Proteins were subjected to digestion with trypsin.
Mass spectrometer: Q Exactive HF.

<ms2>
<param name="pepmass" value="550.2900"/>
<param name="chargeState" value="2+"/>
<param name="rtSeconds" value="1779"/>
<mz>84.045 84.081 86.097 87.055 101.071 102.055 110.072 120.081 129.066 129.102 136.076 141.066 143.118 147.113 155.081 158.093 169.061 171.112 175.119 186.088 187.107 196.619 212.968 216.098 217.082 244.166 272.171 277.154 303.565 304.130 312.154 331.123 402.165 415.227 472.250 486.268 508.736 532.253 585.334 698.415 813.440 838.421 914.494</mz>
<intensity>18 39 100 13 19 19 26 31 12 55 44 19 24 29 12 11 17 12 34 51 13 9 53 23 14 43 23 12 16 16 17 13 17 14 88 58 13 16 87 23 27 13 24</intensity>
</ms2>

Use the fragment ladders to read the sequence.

Precursor (2+) at m/z 550.2900: neutral mass 1098.565 Da.

From a start of water plus a proton (19.018), the y ions read from the C-terminal end:
y1 147.113: +128.095 = K
y2 244.166: +97.053 = P
y4 415.227: +171.061 = a gap (could be G + N, in either order)
y5 472.250: +57.023 = G
y6 585.334: +113.084 = L/I
y7 698.415: +113.081 = L/I
y8 813.440: +115.025 = D
y9 914.494: +101.054 = T
Intact peptide (MH+) less the final y ion: 185.08 = a gap (could be A + N, or G + Q, in either order)

b ions, from the N-terminus, starting at a proton (1.007):
b2 186.088: +185.081 = a gap (could be A + N, or G + Q, in either order)
b4 402.165: +216.077 = a gap (could be D + T, or E + S, in either order)

Sequence with mass gaps: <185.081>TDLLG<171.061>PK. L = Leu or Ile.

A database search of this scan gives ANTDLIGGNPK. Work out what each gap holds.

The gap of 185.081 is AN, calculated 185.080.
The gap of 171.061 is GN, calculated 171.064.
Calculated mass 1098.567 Da; observed 1098.565 Da.

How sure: high
Annotated peaks: 86.10 = immonium L/I | 472.25 = y5 | 585.33 = y6 | 129.10 = y1-H2O | 186.09 = b2 | 244.17 = y2 | 84.08 = immonium K-NH3 | 147.11 = y1 | 813.44 = y8 | 914.49 = y9 | 143.12 = int. IG-CO | 216.10 = int. NT | 698.42 = y7 | 169.06 = b2-NH3 | 402.17 = b4 | 217.08 = int. TD | 415.23 = y4 | 87.06 = immonium N | 331.12 = int. NTD | 838.42 = b9-H2O | 171.11 = int. IG | 158.09 = a2